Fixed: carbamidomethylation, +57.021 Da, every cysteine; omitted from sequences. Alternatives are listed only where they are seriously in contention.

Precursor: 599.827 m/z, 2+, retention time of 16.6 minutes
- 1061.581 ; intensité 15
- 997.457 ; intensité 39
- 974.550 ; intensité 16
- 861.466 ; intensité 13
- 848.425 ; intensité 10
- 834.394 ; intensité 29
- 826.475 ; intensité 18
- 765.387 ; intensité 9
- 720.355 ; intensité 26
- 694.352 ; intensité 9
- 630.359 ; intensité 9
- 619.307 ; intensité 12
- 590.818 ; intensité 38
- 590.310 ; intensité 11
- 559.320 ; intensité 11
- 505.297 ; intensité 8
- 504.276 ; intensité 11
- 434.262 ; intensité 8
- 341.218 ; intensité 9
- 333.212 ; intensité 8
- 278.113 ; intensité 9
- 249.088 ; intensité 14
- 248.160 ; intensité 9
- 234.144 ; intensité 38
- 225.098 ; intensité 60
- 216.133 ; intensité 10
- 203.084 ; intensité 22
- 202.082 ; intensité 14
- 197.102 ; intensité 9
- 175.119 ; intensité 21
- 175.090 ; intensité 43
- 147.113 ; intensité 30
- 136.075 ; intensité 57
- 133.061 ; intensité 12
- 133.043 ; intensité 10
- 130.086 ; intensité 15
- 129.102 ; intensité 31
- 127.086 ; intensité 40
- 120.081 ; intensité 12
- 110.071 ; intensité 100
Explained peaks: 147.113 y1+ +K | 234.144 y2+ +S | 333.212 y3+ +V | 434.262 y4+ +T | 505.297 y5+ +A | 861.466 y9+ | 974.550 y10+ +L | 1061.581 y11+ +S | 225.098 b2+ +HS | 694.352 b7+ | 765.387 b8+ +A | 129.102 y1-H2O+ | 130.086 y1-NH3+ | 216.133 y2-H2O+ | 848.425 b9-H2O+ | 197.102 a2+ | 590.818 prec-H2O++ | 110.071 immonium H
Match: HSLGEAVATVSK (prob. 99%)
Modifications: none | Elemental formula: C51H87N15O18 | Calculated monoisotopic mass: 1197.6354 Da | Share of listed intensity explained: 49% | Observed mass: 1197.639 Da | Termini: one end was not made by the enzyme

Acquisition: Biological source: Arabidopsis thaliana. The sample: material: anthers; time: flower stage 12-15; genotype: wild type; extract: anti-FLAG immunoprecipitation. The peptides result from digestion with trypsin. MS/MS on LTQ, fragmentation by HCD.